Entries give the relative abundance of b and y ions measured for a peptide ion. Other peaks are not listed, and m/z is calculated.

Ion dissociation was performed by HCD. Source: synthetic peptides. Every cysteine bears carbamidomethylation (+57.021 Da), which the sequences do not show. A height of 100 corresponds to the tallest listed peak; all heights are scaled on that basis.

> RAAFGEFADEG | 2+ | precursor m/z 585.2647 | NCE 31
<pre>
632.315 = 100.0 "b6"
965.448 = 96.0 "b9"
779.383 = 63.0 "b7"
850.421 = 61.0 "b8"
446.251 = 13.0 "b4"
320.109 = 12.0 "y3"
390.195 = 11.0 "b7 2+"
205.082 = 10.0 "y2"
503.272 = 9.0 "b5"
299.183 = 8.0 "b3"
425.714 = 8.0 "b8 2+"
316.661 = 4.0 "b6 2+"
228.146 = 3.0 "b2"
391.146 = 3.0 "y4"
483.227 = 2.0 "b9 2+"
252.140 = 1.0 "b5 2+"
538.214 = 1.0 "y5"
</pre>

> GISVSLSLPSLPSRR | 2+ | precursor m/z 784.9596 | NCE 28
<pre>
812.474 = 100.0 "y7"
175.119 = 55.6 "y1"
699.907 = 33.3 "y13 2+"
656.391 = 27.8 "y12 2+"
1394.800 = 27.8 "b14"
515.305 = 25.0 "y4"
1012.590 = 25.0 "y9"
606.857 = 22.2 "y11 2+"
1212.706 = 22.2 "y11"
258.145 = 19.4 "b3"
406.741 = 16.7 "y7 2+"
925.558 = 16.7 "y8"
563.341 = 13.9 "y10 2+"
444.245 = 11.1 "b5"
463.283 = 11.1 "y8 2+"
644.361 = 11.1 "b7"
1125.674 = 11.1 "y10"
171.113 = 8.3 "b2"
357.213 = 8.3 "b4"
506.799 = 8.3 "y9 2+"
557.329 = 8.3 "b6"
757.445 = 8.3 "b8"
</pre>

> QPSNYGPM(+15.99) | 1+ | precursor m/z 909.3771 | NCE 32
<pre>
263.106 = 100.0 "y2"
320.127 = 68.0 "y3"
483.191 = 14.0 "y4"
166.053 = 12.0 "y1"
647.278 = 6.0 "b6"
781.319 = 5.0 "y7"
427.194 = 4.0 "b4"
590.257 = 4.0 "b5"
744.331 = 4.0 "b7"
313.151 = 3.0 "b3"
226.119 = 2.0 "b2"
</pre>

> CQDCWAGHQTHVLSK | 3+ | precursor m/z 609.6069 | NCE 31
<pre>
769.862 = 100.0 "y13 2+"
234.145 = 73.7 "y2"
147.113 = 47.5 "y1"
632.333 = 47.5 "y11 2+"
347.229 = 41.4 "y3"
539.294 = 40.4 "y10 2+"
503.775 = 36.4 "y9 2+"
289.096 = 34.4 "b2"
712.349 = 33.3 "y12 2+"
691.262 = 29.3 "b11 2+"
404.123 = 28.3 "b3"
812.462 = 28.3 "y7"
684.404 = 27.3 "y6"
1006.543 = 23.2 "y9"
446.297 = 18.2 "y4"
475.264 = 15.1 "y8 2+"
740.796 = 14.1 "b12 2+"
1077.580 = 13.1 "y10"
583.356 = 11.1 "y5"
949.521 = 5.1 "y8"
833.891 = 4.0 "y14 2+"
</pre>

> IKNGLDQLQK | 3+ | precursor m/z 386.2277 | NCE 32
<pre>
147.113 = 100.0 "y1"
388.255 = 76.4 "y3"
631.341 = 76.4 "y5"
275.171 = 58.2 "y2"
522.296 = 56.3 "y9 2+"
516.314 = 32.7 "y4"
413.251 = 23.6 "b4"
641.362 = 23.6 "b6"
915.489 = 21.8 "y8"
769.420 = 20.0 "b7"
801.446 = 18.2 "y7"
242.186 = 14.6 "b2"
356.229 = 10.9 "b3"
321.184 = 7.3 "b6 2+"
194.631 = 3.6 "y3 2+"
744.425 = 3.6 "y6"
316.174 = 1.8 "y5 2+"
</pre>